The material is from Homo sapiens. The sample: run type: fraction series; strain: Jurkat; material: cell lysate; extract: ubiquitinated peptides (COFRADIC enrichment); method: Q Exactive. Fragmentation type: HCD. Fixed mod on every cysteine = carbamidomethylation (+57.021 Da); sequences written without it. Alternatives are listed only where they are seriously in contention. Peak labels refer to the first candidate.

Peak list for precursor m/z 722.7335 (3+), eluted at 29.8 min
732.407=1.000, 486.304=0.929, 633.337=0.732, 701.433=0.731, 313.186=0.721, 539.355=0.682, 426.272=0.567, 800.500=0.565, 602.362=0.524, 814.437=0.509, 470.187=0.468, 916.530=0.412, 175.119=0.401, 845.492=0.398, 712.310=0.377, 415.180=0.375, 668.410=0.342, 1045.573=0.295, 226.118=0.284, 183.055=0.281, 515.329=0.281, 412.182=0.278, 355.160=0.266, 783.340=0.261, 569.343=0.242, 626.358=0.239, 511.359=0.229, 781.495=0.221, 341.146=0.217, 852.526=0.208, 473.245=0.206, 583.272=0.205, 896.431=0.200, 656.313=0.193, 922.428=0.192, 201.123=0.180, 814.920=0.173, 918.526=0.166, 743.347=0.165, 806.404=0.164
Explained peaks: y6 = 732.407 | y4 = 486.304 | y5 = 633.337 | b3 = 313.186 | b5 = 539.355 | b4 = 426.272 | PQED internal = 470.187 | y8 = 916.530 | y1 = 175.119 | y7 = 845.492 | PQEDLE internal = 712.310 | y6-CH4SO = 668.410 | y9 = 1045.573 | PQ internal = 226.118 | PQE internal = 355.160 | y5-CH4SO = 569.343 | a5 = 511.359 | y7-CH4SO = 781.495 | y8-CH4SO = 852.526 | PQEDL internal = 583.272
Peptide: IAQLLPQEDLEALVM(ox)PTLR - firm, 99%
Chemical formula: C96H164N24O30S
Calculated monoisotopic mass: 2165.1766 Da
Share of listed intensity explained: 60%
Protein: Serine/threonine-protein phosphatase 2A 65 kDa regulatory subunit A alpha isoform (PPP2R1A, P30153)
Protein positions: 231-249
Measured neutral mass: 2165.179 Da
Order not shown by the fragments: I1-Q3, P6-L10, P16-L18